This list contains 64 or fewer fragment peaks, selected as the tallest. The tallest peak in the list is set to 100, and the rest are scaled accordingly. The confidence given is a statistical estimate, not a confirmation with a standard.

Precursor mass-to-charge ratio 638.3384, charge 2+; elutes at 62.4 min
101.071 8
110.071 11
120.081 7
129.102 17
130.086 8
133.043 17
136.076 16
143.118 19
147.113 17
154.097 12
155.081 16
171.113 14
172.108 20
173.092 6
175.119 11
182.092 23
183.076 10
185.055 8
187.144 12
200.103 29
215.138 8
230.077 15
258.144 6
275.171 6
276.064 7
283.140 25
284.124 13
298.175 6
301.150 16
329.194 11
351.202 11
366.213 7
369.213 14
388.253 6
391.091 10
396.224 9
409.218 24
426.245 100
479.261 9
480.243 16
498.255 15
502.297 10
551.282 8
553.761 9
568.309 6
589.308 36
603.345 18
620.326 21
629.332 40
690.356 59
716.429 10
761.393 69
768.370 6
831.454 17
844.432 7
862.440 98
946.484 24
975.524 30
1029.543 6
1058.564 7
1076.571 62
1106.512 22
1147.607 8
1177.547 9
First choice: QATLTATYPPGR, firm
Chemical formula: C56H90N16O18 | Mass error: +0.3 ppm | Intensity explained: 67% | Bond coverage: 10 of 11 | Order not fixed by the main ion series: P10-G11
Peak assignments: 426.245 (y(4)), 862.440 (y(8)), 761.393 (y(7)), 1076.571 (y(10)), 690.356 (y(6)), 629.332 (prec-H2O^2), 589.308 (y(5)), 975.524 (y(9)), 200.103 (b(2)), 283.140 (b(3)-H2O), 409.218 (y(4)-NH3), 182.092 (b(2)-H2O), 172.108 (a(2)), 155.081 (int PG), 301.150 (b(3)), 136.076 (immonium Y), 498.255 (b(5)-NH3), 284.124 (b(3)-NH3), 187.144 (int TL-CO), 175.119 (y(1)), 329.194 (y(3)), 183.076 (b(2)-NH3), 479.261 (y(9)-H2O^2), 396.224 (b(4)-H2O), 101.071 (a(1)), 1147.607 (y(11)), 215.138 (int TL), 1058.564 (y(10)-H2O), 844.432 (y(8)-H2O), 173.092 (int AT), 568.309 (b(6)-H2O)

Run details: Sample conditions: organism: microbial mat metagenome (Epsilon- and Gammaproteobacteria); material: filamentous microbial biofilm; setting: shallow-water marine gas vent, about 3 m depth; extract: total protein, Laemmli buffer and urea, in-gel trypsin digest; method: label-free nanoLC-MS/MS, C18, Q Exactive HF, data-dependent acquisition. Protease used: trypsin.